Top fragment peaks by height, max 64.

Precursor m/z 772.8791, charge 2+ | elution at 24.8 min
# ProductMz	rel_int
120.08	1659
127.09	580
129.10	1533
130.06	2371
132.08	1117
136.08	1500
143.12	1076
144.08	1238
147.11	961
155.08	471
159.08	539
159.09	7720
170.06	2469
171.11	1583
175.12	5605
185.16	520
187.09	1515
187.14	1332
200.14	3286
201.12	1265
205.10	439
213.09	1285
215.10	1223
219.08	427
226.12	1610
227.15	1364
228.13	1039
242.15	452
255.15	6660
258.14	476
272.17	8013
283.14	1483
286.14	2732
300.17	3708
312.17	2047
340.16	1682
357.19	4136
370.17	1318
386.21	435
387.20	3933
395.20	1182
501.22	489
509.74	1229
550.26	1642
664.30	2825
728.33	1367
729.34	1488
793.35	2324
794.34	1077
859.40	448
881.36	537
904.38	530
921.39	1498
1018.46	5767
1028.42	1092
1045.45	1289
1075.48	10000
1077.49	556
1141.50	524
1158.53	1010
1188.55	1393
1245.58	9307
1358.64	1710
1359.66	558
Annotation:
m/z 127.09: GP-CO internal
m/z 136.08: imm Y
m/z 143.12: LG-CO internal
m/z 155.08: GP internal
m/z 159.09: imm W
m/z 171.11: LG internal
m/z 175.12: y1
m/z 213.09: PD internal
m/z 226.12: PQ internal
m/z 228.13: GLG internal
m/z 272.17: a2
m/z 283.14: GPQ internal
m/z 300.17: b2
m/z 357.19: b3
m/z 370.17: y3-NH3
m/z 387.20: y3
m/z 501.22: y8-NH3++
m/z 509.74: y8++
m/z 550.26: y4
m/z 664.30: y5
m/z 793.35: y6
m/z 904.38: y7-NH3
m/z 921.39: y7
m/z 1018.46: y8
m/z 1075.48: y9
m/z 1188.55: y10
m/z 1245.58: y11
Peptide: WLGLGPQENYPDR, 99%
Molecular formula: C70H101N19O21 | Calculated monoisotopic mass: 1543.7419 Da | Cleavages seen: 10 of 12 | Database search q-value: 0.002 | Specificity: one end was not made by the enzyme | Stretches of unproven order: W1-L2, P11-D12

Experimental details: Enzymatic digestion was performed using trypsin. The experiment used HCD for fragmentation.